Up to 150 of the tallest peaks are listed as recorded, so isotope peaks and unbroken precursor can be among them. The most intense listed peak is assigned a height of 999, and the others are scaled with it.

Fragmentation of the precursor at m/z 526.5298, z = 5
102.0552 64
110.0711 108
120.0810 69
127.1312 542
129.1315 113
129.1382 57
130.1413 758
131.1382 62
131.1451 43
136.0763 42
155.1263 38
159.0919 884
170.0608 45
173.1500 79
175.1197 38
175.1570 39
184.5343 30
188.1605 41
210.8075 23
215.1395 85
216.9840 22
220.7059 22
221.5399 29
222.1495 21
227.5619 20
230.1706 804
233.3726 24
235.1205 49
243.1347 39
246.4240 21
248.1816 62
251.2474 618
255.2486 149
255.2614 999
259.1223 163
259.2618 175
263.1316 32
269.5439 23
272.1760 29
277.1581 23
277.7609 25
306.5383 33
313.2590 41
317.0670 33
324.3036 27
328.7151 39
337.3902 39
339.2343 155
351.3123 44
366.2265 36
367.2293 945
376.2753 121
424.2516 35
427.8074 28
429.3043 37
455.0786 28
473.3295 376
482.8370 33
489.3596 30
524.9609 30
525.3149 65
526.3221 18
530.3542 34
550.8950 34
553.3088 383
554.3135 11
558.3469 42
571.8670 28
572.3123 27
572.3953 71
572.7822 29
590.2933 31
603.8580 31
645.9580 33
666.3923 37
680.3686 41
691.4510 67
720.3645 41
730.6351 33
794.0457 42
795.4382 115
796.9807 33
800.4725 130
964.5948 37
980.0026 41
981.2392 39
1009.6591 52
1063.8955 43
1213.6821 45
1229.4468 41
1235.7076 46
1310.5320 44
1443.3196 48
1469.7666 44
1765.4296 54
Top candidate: [TMT6plex]-HWLELEAK[TMT6plex]PHK[TMT6plex]VPK[TMT6plex]
P(correct): 99%
Error: +1.5 ppm | Intensity explained: 54% | Cleavages seen: 7 of 13 | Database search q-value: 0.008
Identified fragments:
376.2753: y1
473.3295: y2
572.3953: y3
367.2293: b1
553.3088: b2
277.1581: b2^2+
666.3923: b3
795.4382: b4
339.2343: a1
558.3469: EAK[TMT6plex] internal
102.0552: imm. E
110.0711: imm. H
159.0919: imm. W
230.1706: intact tag
127.1312: tag reporter
129.1315: tag reporter
129.1382: tag reporter
130.1413: tag reporter
131.1382: tag reporter
131.1451: tag reporter
554.3135: b2 isotope

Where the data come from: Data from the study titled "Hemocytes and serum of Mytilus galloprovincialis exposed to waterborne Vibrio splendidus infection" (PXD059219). This sample is of Mytilus galloprovincialis origin. Mediterranean mussels were challenged with waterborne Vibrio splendidus for 24 hours and hemolymph proteomes were compared with unchallenged controls. Hemocytes and serum were analysed separately, each as a TMT 10-plex of 5 control and 5 infected pools, fractionated into 8 high-pH fractions. Conditions of this sample: run type: fraction series; material: hemocytes; tmt mix: 5 control and 5 Vibrio splendidus infected pools; fraction: high pH fraction 8. Protein cleavage by trypsin. Spectrometer: LTQ Orbitrap Elite.